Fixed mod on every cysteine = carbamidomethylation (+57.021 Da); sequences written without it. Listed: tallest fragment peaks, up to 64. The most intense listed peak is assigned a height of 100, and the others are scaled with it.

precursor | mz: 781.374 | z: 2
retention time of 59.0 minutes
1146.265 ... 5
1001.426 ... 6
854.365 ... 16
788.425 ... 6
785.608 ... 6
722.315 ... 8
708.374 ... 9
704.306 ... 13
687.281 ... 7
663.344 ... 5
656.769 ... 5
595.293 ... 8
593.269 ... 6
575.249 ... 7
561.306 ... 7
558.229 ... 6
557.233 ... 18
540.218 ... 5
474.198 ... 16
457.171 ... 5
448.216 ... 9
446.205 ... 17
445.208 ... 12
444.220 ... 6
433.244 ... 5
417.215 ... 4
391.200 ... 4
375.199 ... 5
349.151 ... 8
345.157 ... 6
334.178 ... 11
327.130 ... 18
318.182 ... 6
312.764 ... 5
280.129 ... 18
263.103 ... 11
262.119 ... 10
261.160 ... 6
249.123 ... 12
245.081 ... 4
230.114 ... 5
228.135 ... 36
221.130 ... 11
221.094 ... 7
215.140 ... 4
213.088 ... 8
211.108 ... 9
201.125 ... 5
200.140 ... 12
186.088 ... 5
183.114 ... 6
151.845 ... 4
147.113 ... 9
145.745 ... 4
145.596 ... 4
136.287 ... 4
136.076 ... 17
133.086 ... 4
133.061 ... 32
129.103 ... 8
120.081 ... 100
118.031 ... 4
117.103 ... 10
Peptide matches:
1. VQYGIFPDNFTFN	0.99
Formula: C75H100N16O21
Bonds covered: 7 of 12
Source protein: Small ribosomal subunit protein mS27 (MRPS27, Q92552)
Specificity: one end was not made by the enzyme
Residues the ladder does not order: V1-Q2, P7-T11
Fragment ions: {"imm. F": 120.081, "y1": 133.061, "imm. Y": 136.076, "a2": 200.140, "b2-NH3": 211.108, "int PD": 213.088, "int YG": 221.094, "int FT-CO": 221.130, "b2": 228.135, "int FT": 249.123, "int IF": 261.160, "y2-H2O": 262.119, "y2-NH3": 263.103, "y2": 280.129, "int GIF": 318.182, "int PDN": 327.130, "int YGI": 334.178, "int QYG": 349.151, "b3": 391.200, "b4": 448.216, "int FPDN": 474.198, "b5": 561.306, "int PDNFT": 575.249, "b6": 708.374, "int PDNFTF": 722.315, "y7": 854.365, "y8": 1001.426}

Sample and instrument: The sample was prepared from Homo sapiens. Protease: trypsin. Instrument: LTQ Orbitrap; fragmentation: HCD.